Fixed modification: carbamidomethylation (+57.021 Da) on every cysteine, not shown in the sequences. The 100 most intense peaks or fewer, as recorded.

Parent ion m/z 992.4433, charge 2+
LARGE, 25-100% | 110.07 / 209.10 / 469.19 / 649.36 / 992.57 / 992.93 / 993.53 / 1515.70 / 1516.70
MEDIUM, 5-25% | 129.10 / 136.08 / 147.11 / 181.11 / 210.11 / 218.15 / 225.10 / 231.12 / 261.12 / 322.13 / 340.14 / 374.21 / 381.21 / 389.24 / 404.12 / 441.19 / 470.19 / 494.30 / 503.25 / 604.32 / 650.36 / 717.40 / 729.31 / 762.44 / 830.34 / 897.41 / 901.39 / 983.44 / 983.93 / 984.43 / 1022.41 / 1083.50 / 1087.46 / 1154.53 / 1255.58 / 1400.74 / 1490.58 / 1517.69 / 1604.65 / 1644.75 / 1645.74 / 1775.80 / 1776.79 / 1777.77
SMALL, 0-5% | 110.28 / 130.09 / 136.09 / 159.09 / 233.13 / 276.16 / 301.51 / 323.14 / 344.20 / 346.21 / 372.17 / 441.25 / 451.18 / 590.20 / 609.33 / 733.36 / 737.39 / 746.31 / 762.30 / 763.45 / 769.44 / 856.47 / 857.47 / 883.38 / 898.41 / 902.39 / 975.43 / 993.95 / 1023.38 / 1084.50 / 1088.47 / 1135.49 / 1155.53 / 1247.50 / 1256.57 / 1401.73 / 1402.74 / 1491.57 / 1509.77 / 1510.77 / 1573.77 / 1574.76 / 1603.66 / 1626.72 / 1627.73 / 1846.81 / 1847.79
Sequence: HAMEPYTAWCQDLYAK, 99%
PTMs: only the fixed ones
Molecular formula: C89H126N22O26S2
Calculated monoisotopic mass: 1982.8655 Da
Mass error: +3.3 ppm
Intensity explained: 53%
Bonds covered: 14 of 15
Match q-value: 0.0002
Source protein: MICOS complex subunit (APOO, A0A8V0XI49)
Location: 109-124
Taxon: Gallus gallus
Neutral mass: 1982.872 Da
Order taken from the database: P5-Y6
What each peak is:
- 110.07: imm H
- 129.10: y1-H2O
- 130.09: y1-NH3
- 136.08: imm Y
- 147.11: y1
- 159.09: imm W
- 181.11: a2
- 209.10: b2
- 210.11: b2 13C
- 218.15: y2
- 233.13: internal PY-CO
- 261.12: internal PY
- 322.13: b3-H2O
- 323.14: b3-H2O 13C
- 340.14: b3
- 381.21: y3
- 404.12: internal CQD
- 441.19: a4
- 451.18: b4-H2O
- 469.19: b4
- 470.19: b4 13C
- 494.30: y4
- 590.20: internal WCQD
- 609.33: y5
- 729.31: b6
- 737.39: y6
- 830.34: b7
- 883.38: b8-H2O
- 897.41: y7
- 898.41: y7 13C
- 901.39: b8
- 902.39: b8 13C
- 983.44: prec-H2O 2+
- 1083.50: y8
- 1084.50: y8 13C
- 1087.46: b9
- 1088.47: b9 13C
- 1154.53: y9
- 1155.53: y9 13C
- 1247.50: b10
- 1255.58: y10
- 1256.57: y10 13C
- 1490.58: b12
- 1515.70: y12
- 1516.70: y12 13C
- 1517.69: y12 13C2
- 1603.66: b13
- 1604.65: b13 13C
- 1626.72: y13-H2O
- 1627.73: y13-NH3
- 1644.75: y13
- 1645.74: y13 13C
- 1775.80: y14
- 1846.81: y15

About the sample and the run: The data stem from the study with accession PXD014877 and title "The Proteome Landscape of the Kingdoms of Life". A survey of the proteomes of about 100 taxonomically diverse organisms from all kingdoms of life (bacteria, archaea, protists, fungi, plants, animals), measured with one standardized workflow using a microstructured chromatography column. Eukaryotic digests were split into 8 high-pH reversed-phase fractions, while prokaryotes were measured as single runs. The data are used to compare proteome composition across species and to train peptide property prediction. Recorded for this sample: organism: Gallus gallus; fraction: high-pH fraction 7. Digestion protease: trypsin. For these measurements the instrument was Q Exactive and fragmentation was done by HCD.